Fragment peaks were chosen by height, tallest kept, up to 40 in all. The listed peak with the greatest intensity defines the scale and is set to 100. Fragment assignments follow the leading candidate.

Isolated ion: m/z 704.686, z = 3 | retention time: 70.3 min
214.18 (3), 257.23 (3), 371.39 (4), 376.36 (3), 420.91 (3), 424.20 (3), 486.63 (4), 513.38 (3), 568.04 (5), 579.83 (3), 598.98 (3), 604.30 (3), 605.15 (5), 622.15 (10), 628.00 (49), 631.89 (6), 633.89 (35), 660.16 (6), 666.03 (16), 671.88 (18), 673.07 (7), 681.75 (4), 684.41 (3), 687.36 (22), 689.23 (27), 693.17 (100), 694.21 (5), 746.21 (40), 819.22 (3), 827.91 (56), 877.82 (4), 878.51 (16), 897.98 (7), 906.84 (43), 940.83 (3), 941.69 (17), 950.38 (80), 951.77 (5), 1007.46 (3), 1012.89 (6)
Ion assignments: 376.36 y1; 513.38 y2; 257.23 y2^2; 371.39 y4^2; 420.91 y5^2; 568.04 y7^2; 631.89 y8^2; 689.23 y9^2; 746.21 y10^2; 827.91 y11^2; 906.84 y13^2; 950.38 y14^2; 633.89 y14^3; 671.88 y15^3; 214.18 b2; 622.15 b6; 604.30 b6-H2O; 666.03 y15-H2O^3 or y15-NH3^3
Plausible peptides:
1. VNSGTYNNQYMVIDHK[TMT6plex] - 99%
Mods: a TMT 6/10/11-plex tag on K16; Molecular formula: C89[13C]4H143N24[15N]O29S; Bond coverage: 12 of 15; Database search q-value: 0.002; Measured neutral mass: 2111.036 Da

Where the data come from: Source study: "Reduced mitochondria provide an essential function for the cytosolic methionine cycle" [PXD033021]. The sample analysed here came from Paratrimastix pyriformis. The study maps the subcellular proteome of the free-living anaerobic flagellate Paratrimastix pyriformis, which has reduced mitochondria, using LOPIT. Differential centrifugation fractions were TMT-labelled, pooled into one multiplex and split into high-pH reversed-phase fractions, to assign proteins to organelles including those of one-carbon folate metabolism. Conditions of this sample: material: cells; tmt channels: differential centrifugation subcellular fractions (LOPIT). Proteins were proteolysed with trypsin. Peptides were fragmented with CID and the spectra were recorded on Orbitrap Fusion. Expect fragment mass errors of up to 0.5 m/z.